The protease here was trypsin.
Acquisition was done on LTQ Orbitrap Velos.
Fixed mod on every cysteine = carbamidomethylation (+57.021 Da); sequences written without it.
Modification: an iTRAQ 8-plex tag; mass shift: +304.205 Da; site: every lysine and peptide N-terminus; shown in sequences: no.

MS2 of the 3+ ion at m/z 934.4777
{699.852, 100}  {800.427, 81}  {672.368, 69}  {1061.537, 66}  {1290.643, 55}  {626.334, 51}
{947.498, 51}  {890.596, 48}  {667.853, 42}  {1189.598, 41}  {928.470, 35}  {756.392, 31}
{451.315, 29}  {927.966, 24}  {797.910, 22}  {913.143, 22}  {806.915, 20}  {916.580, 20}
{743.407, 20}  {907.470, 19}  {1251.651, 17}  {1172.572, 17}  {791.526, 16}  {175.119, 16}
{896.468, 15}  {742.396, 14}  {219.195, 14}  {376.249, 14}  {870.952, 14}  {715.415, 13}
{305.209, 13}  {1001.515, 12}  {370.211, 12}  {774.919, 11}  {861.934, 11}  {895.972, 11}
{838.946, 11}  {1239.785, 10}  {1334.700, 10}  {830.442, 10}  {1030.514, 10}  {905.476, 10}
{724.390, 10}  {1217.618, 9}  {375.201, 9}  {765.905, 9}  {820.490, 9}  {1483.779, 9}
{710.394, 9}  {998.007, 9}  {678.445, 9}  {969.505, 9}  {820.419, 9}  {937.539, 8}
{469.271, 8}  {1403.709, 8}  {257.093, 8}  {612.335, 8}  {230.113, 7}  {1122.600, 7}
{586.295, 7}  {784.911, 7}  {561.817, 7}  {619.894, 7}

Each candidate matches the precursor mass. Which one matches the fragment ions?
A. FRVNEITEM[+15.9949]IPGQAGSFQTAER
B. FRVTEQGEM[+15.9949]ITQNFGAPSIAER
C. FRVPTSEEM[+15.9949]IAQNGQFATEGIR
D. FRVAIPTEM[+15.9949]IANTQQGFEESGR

Answer: B, FRVTEQGEM[+15.9949]ITQNFGAPSIAER. The matched b and y ions number 2 for A, 22 for B, 1 for C and 1 for D.

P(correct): 0.99
Fragment ions:
- 175.119: y1
- 230.113: int(TQ)
- 375.201: y3
- 469.271: b5++
- 561.817: b7++
- 586.295: y11-H2O++
- 626.334: b8++
- 672.368: y6
- 699.852: b9++
- 743.407: y7
- 756.392: b10++
- 797.910: b11-H2O++
- 800.427: y8
- 806.915: b11++
- 861.934: b12-H2O++
- 870.952: b12++
- 913.143: precursor-CH4SO+++
- 927.966: b13++
- 928.470: precursor-H2O+++
- 937.539: b5
- 947.498: y9
- 1001.515: b14++
- 1061.537: y10
- 1122.600: b7
- 1172.572: y11-NH3
- 1189.598: y11
- 1251.651: b8
- 1290.643: y12
- 1334.700: b9-CH4SO
- 1403.709: y13